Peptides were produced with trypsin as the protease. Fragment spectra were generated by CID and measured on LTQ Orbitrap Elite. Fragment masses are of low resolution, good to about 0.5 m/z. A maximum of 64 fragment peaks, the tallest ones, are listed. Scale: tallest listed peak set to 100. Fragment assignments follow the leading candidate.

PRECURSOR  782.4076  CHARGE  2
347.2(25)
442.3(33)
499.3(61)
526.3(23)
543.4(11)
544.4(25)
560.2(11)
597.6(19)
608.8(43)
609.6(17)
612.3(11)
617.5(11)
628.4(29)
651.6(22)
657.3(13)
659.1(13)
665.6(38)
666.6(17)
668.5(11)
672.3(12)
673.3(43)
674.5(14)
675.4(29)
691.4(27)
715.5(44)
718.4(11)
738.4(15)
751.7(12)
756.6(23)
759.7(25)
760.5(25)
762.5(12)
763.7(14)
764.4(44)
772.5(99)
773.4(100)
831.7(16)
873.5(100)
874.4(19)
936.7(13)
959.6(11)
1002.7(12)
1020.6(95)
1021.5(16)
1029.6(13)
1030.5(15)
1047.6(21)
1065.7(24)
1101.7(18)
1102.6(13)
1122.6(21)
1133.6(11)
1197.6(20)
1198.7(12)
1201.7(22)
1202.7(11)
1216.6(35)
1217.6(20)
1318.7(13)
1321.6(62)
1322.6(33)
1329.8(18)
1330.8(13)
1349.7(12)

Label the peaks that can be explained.
y4+ 442.3
y5+ +G 499.3
y6+ +E 628.4
y7+ +S 715.5
y8+ +G 772.5
y9+ +T 873.5
y10+ +F 1020.6
y11+ +L 1133.6
y13+ +TD 1349.7
y13++ 675.4
b5+ 544.4
b6+ +F 691.4
b11+ 1122.6
b13+ +PV 1318.7
b5-H2O+ 526.3
b6-H2O+ 673.3
b10-H2O+ 1047.6
p-H2O++ 773.4
b6-H2O+ isotope 674.5
y9+ isotope 874.4
y10+ isotope 1021.5

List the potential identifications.
1. TLTDLFTGSEGPVAR, probability 0.99